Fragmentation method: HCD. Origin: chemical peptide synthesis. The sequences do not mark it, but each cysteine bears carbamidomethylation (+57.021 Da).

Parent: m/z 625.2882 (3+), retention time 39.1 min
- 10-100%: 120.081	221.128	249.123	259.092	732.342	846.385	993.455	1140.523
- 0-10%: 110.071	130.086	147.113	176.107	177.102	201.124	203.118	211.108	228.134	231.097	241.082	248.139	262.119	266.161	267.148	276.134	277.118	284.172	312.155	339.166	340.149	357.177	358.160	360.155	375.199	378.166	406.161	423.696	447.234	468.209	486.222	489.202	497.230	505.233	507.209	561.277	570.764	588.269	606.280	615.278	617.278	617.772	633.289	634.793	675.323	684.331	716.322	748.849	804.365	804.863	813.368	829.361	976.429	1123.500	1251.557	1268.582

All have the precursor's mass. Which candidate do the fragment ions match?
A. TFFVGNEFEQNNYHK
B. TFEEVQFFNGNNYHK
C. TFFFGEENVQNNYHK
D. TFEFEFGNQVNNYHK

Option B. b and y ion matches: 7 for A, 21 for B, 7 for C and 9 for D.

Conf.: very strong
Fragment matches: [(110.07, "Imm-H"), (120.08, "Imm-F"), (130.09, "y1-17"), (147.11, "y1"), (221.13, "a2"), (228.13, "internal VQ"), (231.10, "internal EE-28"), (241.08, "internal EE-18"), (248.14, "internal QF-28"), (249.12, "b2"), (259.09, "internal EE"), (262.12, "internal FN"), (266.16, "y2-18"), (267.15, "y2-17"), (276.13, "internal QF"), (277.12, "internal FE"), (284.17, "y2"), (339.17, "internal EVQ-18"), (357.18, "internal EVQ"), (358.16, "y6-17^2+"), (360.16, "b3-18"), (378.17, "b3"), (406.16, "internal FEE"), (423.70, "y7^2+"), (447.23, "y3"), (486.22, "internal EEVQ"), (489.20, "b4-18"), (497.23, "y8^2+"), (505.23, "internal FEEV"), (507.21, "b4"), (561.28, "y4"), (570.76, "y9^2+"), (588.27, "b5-18"), (606.28, "b5"), (634.79, "y10^2+"), (675.32, "y5"), (684.33, "y11^2+"), (716.32, "b6-18"), (732.34, "y6"), (748.85, "y12^2+"), (804.37, "y13-18^2+"), (804.86, "y13-17^2+"), (813.37, "y13^2+"), (829.36, "y7-17"), (846.39, "y7"), (976.43, "y8-17"), (993.46, "y8"), (1123.50, "y9-17"), (1140.52, "y9"), (1251.56, "y10-17"), (1268.58, "y10")]